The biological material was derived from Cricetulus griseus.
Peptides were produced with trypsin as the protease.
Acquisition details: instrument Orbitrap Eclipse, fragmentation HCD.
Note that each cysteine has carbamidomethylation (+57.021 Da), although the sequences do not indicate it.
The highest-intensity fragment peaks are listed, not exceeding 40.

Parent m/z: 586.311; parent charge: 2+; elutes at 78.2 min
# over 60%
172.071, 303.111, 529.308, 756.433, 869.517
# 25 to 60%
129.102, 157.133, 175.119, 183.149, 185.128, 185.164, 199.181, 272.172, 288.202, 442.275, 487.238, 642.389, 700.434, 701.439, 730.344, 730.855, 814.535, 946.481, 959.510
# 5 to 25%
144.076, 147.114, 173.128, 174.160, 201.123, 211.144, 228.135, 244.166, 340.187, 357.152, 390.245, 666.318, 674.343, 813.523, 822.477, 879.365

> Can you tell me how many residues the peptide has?
11 residues long.

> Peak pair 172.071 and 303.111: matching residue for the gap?
A gap of 131.040 fits methionine (M), residue mass 131.040.

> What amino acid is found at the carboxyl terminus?
Arginine, written R.

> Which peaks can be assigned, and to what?
175.12: y1 +R, 442.28: y4 +PIG, 529.31: y5 +S, 642.39: y6 +I, 756.43: y7 +N, 869.52: y8 +L, 172.07: b2 +NG, 303.11: b3 +M, 144.08: a2, 173.13: int. IS-CO, 183.15: int. PI-CO, 201.12: int. IS, 211.14: int. PI, 228.14: int. LN

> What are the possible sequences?
NGMLNISPIGR
Confidence: probable

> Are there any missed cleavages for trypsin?
There are none.

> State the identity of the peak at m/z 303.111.
Peak m/z 303.111 -> b3: the first 3 residues (NGM), charge 1+.

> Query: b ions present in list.
b2 and b3.

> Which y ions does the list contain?
y1, y4, y5, y6, y7 and y8.